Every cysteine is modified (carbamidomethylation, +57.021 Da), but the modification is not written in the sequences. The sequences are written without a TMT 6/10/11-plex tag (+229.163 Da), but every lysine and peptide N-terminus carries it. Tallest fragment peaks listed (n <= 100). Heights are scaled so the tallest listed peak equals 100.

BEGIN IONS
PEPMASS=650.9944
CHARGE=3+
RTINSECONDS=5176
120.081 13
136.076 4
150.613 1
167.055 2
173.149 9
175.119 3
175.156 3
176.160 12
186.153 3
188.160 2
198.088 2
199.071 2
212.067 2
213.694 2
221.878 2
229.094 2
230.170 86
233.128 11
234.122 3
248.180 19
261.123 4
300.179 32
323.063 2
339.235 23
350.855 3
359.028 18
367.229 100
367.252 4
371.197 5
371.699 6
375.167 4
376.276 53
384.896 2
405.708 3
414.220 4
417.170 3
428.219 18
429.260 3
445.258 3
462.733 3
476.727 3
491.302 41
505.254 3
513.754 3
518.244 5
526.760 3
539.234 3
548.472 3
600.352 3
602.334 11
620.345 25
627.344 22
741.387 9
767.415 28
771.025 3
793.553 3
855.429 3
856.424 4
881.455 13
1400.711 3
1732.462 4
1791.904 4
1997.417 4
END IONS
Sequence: HPYNNNTNFEDK (prob. 0.99)
Modified residues: only the fixed ones
Precursor error: -1.2 ppm
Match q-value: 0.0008
From protein: Zinc finger ZZ-type and EF-hand domain-containing protein 1 (ZZEF1, O43149)
Location: 2706-2717
Taxon: Homo sapiens
Order not fixed by the main ion series: P2-Y3, N6-T7
Matched peaks: {"367.229": "b1", "230.170": "tag ion", "376.276": "y1", "491.302": "y2", "767.415": "y4", "620.345": "y3", "339.235": "a1", "627.344": "b3", "428.219": "b5++", "881.455": "y5", "120.081": "Imm-F", "602.334": "y3-H2O", "233.128": "PY-CO internal", "741.387": "b4", "371.197": "b4++", "375.167": "PYN internal", "136.076": "Imm-Y", "261.123": "PY internal", "855.429": "b5", "476.727": "b6-NH3++", "526.760": "b7-H2O++", "229.094": "NN internal"}

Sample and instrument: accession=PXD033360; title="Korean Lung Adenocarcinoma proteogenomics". Origin (species): Homo sapiens. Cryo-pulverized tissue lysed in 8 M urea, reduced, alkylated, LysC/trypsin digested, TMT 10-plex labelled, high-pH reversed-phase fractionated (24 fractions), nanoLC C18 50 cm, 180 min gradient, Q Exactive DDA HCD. Sample details: material: lung tissue; clinical group: never-smoker lung adenocarcinoma without EGFR or ALK alteration; extract: tryptic peptides, high-pH reversed-phase fraction, global proteome; fraction: 6. The digestion used trypsin. Precursors were fragmented using HCD; instrument: Q Exactive.